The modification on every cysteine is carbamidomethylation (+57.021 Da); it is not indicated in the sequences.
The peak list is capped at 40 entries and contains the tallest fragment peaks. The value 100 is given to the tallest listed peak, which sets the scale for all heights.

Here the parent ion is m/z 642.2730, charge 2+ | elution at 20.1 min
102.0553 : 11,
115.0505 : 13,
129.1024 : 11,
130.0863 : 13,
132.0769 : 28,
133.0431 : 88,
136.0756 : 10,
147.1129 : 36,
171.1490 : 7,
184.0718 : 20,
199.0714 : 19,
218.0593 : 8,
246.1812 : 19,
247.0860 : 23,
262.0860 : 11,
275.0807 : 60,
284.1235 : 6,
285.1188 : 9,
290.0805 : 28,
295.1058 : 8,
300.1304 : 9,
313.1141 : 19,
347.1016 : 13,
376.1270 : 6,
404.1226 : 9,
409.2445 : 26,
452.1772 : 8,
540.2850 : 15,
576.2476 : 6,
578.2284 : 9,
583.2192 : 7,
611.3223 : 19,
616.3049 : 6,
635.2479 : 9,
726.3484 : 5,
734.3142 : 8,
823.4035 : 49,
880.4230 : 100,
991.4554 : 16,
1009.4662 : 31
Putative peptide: GGCEGPDAMYVK (confident, 99%)
PTMs: only the fixed ones
Formula: C53H82N14O19S2
Theoretical neutral mass: 1282.5322 Da
Precursor error: -0.6 ppm
Matched intensity: 80%
Bonds covered: 10 of 11
Species: Homo sapiens
Stretches of unproven order: none
Marked peaks:
102.0553 : 11 [immonium E],
115.0505 : 13 [b2],
129.1024 : 11 [y1-H2O],
130.0863 : 13 [y1-NH3],
132.0769 : 28 [?],
133.0431 : 88 [immonium C(cam)],
136.0756 : 10 [immonium Y],
147.1129 : 36 [y1],
171.1490 : 7 [?],
184.0718 : 20 [?],
199.0714 : 19 [?],
218.0593 : 8 [internal GC],
246.1812 : 19 [y2],
247.0860 : 23 [a3],
262.0860 : 11 [internal CE-CO],
275.0807 : 60 [b3],
284.1235 : 6 [internal EGP],
285.1188 : 9 [?],
290.0805 : 28 [internal CE],
295.1058 : 8 [?],
300.1304 : 9 [?],
313.1141 : 19 [?],
347.1016 : 13 [internal GCE],
376.1270 : 6 [a4],
404.1226 : 9 [b4],
409.2445 : 26 [y3],
452.1772 : 8 [?],
540.2850 : 15 [y4],
576.2476 : 6 [y10-H2O 2+],
578.2284 : 9 [internal PDAMY],
583.2192 : 7 [?],
611.3223 : 19 [y5],
616.3049 : 6 [?],
635.2479 : 9 [?],
726.3484 : 5 [y6],
734.3142 : 8 [?],
823.4035 : 49 [y7],
880.4230 : 100 [y8],
991.4554 : 16 [y9-H2O],
1009.4662 : 31 [y9]

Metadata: The analysed material came from Homo sapiens. The sample: run type: fraction series; strain: Hep3B; material: cells; health: hepatocellular carcinoma; method: Q Exactive, data-dependent LC-MS/MS; fraction: fraction 17. Fragmentation was carried out by HCD.